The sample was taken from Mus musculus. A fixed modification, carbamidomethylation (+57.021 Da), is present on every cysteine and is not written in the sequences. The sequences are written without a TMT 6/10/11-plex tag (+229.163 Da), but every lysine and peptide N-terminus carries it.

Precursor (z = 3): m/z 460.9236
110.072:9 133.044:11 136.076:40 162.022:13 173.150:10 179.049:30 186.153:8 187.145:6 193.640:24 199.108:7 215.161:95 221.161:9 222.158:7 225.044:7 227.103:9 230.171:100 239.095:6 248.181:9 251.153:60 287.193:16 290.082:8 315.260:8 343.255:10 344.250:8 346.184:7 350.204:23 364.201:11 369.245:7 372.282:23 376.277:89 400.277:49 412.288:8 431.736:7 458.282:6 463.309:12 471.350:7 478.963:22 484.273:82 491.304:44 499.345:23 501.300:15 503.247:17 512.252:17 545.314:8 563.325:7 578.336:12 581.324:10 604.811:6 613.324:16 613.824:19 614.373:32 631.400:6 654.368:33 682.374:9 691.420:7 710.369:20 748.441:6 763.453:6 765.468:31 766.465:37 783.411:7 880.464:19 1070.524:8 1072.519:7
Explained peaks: -
Proposed peptide: unidentified